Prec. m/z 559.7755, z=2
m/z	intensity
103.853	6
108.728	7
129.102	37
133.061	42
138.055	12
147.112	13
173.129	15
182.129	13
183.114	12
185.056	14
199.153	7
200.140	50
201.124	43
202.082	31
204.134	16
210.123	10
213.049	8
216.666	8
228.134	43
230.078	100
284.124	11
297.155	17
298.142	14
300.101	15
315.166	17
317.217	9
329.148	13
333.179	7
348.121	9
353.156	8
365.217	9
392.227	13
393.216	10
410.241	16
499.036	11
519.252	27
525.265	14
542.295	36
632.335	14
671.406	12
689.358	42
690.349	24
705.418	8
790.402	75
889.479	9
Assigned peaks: 147.11 = y1 +K, 519.25 = y5, 632.34 = y6 +I, 689.36 = y7 +G, 790.40 = y8 +T, 889.48 = y9 +V, 230.08 = b2 +DN, 329.15 = b3 +V, 129.10 = y1-H2O, 213.05 = b2-NH3, 202.08 = a2, 228.13 = internal-GIG, 297.16 = internal-NVT-H2O, 315.17 = internal-NVT
Proposed peptide: DNVTGIGNSNK, probability 99%
Mods: none
Calculated mass: 1117.5364 Da
Cleavages seen: 6 of 10
Protein: Signaling protein (CD630_26630, Q182Z6)
Location: 330-340
Species: Clostridioides difficile
Residues the ladder does not order: D1-N2, G7-N10

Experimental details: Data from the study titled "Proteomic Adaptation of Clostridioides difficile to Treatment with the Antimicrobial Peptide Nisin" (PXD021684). The sample material stems from Clostridioides difficile 630. Conditions of this sample: strain: 630Δerm; genotype: wild type; material: cells; medium: brain heart infusion; treatment: none (control, before nisin); time: 0 min; extract: membrane fraction; method: Q Exactive, top10 DDA. Protease for the digest: trypsin. Ion dissociation was performed by HCD.